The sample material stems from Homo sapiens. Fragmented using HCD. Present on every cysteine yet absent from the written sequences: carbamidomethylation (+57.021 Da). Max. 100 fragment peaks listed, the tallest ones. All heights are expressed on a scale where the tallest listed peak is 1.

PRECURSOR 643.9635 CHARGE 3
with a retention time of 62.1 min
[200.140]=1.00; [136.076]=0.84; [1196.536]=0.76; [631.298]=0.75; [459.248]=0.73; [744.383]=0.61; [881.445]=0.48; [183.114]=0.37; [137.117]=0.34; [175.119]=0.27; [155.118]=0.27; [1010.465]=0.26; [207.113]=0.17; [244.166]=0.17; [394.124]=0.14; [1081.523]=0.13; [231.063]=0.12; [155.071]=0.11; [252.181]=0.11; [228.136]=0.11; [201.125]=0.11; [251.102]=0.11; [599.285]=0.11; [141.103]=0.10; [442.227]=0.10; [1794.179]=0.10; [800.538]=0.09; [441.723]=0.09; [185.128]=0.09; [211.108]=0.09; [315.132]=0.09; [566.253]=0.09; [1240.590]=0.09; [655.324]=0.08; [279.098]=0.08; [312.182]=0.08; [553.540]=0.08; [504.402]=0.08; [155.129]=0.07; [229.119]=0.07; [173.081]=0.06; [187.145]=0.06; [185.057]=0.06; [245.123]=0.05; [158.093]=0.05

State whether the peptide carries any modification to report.
None to report.

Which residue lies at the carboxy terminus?
R = arginine.

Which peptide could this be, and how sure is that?
1) NLDDYIDAEHLGDFHR: secure, 99%

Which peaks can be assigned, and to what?
| m/z | ion |
|---|---|
| 175.119 | y1 |
| 312.182 | y2 |
| 459.248 | y3 |
| 631.298 | y5 |
| 744.383 | y6 |
| 881.445 | y7 |
| 1081.523 | y9 |
| 1196.536 | y10 |
| 655.324 | y11^2 |
| 228.136 | b2 |
| 158.093 | y1-NH3 |
| 442.227 | y3-NH3 |
| 211.108 | b2-NH3 |
| 200.140 | a2 |
| 201.125 | internal LD-CO |
| 229.119 | internal LD |
| 231.063 | internal DD |
| 251.102 | internal DY-CO |
| 279.098 | internal DY |
| 394.124 | internal DDY |
| 136.076 | imm Y |

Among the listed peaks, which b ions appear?
b2.

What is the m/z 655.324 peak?
The peak at m/z 655.324 is y11^2: the last 11 residues (IDAEHLGDFHR), charge 2+.

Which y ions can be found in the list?
y1, y2, y3, y5, y6, y7, y9, y10 and y11.